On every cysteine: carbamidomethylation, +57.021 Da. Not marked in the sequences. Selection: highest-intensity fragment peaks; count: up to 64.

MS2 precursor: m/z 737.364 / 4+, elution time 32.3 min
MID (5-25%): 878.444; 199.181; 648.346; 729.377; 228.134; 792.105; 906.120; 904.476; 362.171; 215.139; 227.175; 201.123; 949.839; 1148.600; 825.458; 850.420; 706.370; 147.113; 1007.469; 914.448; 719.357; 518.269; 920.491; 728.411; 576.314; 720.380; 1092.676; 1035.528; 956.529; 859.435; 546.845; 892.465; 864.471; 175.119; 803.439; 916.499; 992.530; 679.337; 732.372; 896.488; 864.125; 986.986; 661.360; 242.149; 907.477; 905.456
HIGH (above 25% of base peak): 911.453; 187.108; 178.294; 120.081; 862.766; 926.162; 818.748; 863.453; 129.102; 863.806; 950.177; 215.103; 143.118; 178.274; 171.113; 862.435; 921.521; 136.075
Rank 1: DVFMGTIRDETSAIDFLMDKSNVVSR (fairly confident, 90%)
Mods: none; Backbone bonds with an ion: 9 of 25; Species: Mus musculus; Observed mass: 2945.427 Da; Order taken from the database: D1-V2, G5-D15, D19-K20, S21-S25
Fragment matches: 120.081 Imm-F | 175.119 y1 | 187.108 a2 | 215.103 b2 | 362.171 b3 | 518.269 y9(2+) | 648.346 y11(2+) | 661.360 y6 | 818.748 y22(3+) | 862.435 y23(3+) | 862.766 y23(3+) M+1 | 904.476 y8 | 911.453 y24(3+) | 1035.528 y9 | 1148.600 y10

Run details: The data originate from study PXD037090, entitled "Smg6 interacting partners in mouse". Sample organism: Mus musculus. Cleavage enzyme: trypsin. The peptide ions were fragmented by HCD; the mass spectrometer was LTQ Orbitrap Elite.